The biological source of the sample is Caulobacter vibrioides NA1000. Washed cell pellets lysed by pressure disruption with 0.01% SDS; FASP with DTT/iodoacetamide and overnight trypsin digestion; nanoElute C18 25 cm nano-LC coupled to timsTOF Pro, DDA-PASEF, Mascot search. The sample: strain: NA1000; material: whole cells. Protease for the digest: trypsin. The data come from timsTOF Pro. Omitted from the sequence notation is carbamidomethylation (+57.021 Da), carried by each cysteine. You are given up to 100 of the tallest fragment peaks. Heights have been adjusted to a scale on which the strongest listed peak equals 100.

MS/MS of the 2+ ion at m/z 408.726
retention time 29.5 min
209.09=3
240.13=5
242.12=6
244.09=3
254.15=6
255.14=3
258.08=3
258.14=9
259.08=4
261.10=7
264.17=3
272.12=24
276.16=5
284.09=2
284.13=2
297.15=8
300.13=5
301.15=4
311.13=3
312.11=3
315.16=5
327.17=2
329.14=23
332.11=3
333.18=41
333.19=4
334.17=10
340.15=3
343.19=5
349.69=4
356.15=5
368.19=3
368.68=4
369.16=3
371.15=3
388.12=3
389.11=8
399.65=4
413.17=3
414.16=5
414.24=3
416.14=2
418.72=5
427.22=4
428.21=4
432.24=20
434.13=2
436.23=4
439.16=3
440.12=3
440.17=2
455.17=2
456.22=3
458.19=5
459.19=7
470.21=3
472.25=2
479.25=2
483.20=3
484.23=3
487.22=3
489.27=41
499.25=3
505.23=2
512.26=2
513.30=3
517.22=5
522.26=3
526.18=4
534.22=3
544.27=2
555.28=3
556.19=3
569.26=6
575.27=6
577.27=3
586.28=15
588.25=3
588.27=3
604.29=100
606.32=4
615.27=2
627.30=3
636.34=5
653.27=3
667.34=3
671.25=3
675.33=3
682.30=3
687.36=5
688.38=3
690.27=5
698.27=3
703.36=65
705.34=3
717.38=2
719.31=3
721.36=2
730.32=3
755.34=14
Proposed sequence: IVDGVGEK, probability 99%
Modifications: none; Calculated monoisotopic mass: 815.4389 Da; Bond coverage: 6 of 7; Protein: Chaperonin GroEL (groEL, B8H163); Protein positions: 332-339; Species: Caulobacter vibrioides; Termini: one end was not made by the enzyme
Marked peaks:
  258.14 y2-H2O
  272.12 internal VDG
  276.16 y2
  315.16 y3-H2O
  329.14 internal DGVG
  333.18 y3
  414.24 y4-H2O
  432.24 y4
  489.27 y5
  586.28 y6-H2O
  604.29 y6
  703.36 y7